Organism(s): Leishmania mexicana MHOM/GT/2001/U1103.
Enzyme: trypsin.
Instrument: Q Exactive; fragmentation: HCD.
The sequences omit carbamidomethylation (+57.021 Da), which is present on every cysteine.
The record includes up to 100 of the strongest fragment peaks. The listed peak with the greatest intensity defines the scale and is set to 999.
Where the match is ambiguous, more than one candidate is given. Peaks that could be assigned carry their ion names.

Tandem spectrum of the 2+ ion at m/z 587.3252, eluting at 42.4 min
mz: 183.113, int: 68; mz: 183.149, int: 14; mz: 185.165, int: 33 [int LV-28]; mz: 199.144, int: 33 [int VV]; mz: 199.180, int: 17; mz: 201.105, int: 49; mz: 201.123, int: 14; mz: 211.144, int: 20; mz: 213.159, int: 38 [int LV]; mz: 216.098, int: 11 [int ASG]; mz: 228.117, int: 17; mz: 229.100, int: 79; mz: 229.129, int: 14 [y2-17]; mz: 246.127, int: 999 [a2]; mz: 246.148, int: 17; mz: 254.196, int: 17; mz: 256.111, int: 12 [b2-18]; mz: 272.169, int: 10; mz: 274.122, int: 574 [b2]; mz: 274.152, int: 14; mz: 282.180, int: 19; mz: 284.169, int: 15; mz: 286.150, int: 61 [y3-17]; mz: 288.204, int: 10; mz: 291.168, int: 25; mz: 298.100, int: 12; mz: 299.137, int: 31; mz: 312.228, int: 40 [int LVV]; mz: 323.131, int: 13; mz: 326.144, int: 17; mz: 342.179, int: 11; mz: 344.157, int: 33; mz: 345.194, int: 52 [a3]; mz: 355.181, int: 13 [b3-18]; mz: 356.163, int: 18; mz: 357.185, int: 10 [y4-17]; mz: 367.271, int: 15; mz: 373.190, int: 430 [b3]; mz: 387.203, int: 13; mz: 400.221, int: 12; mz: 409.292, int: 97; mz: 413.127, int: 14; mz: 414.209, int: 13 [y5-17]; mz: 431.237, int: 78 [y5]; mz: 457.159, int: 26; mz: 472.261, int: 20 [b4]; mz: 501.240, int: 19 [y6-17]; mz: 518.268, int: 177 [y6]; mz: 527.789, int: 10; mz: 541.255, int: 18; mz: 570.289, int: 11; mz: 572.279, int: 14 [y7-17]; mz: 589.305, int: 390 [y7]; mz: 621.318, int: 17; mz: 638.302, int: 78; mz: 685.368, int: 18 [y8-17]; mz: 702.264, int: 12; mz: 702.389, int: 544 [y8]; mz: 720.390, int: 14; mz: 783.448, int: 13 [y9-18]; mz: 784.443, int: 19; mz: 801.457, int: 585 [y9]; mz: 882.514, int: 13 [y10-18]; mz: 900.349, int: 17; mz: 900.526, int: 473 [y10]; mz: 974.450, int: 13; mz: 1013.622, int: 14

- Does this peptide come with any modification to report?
  None to report.

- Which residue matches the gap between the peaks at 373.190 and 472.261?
  The two peaks differ by 99.071; this matches valine (V), residue mass 99.068.

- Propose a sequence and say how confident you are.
  CLVVLASGAGAR
Assignment confidence: 0.99
Runners-up: none

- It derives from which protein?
  Nucleoside diphosphate kinase (LMXM_34_3870, E9B6R5), residues 144 to 155.

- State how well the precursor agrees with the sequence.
  Since the calculated m/z is 587.3241, the error works out to +1.9 ppm.

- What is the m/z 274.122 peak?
  The ion at m/z 274.122 is b2, corresponding to the first 2 residues (CL), charge 1+.

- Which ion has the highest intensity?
  m/z: 246.127 | Ion: a2 | Description: the first 2 residues (CL), charge 1+, minus CO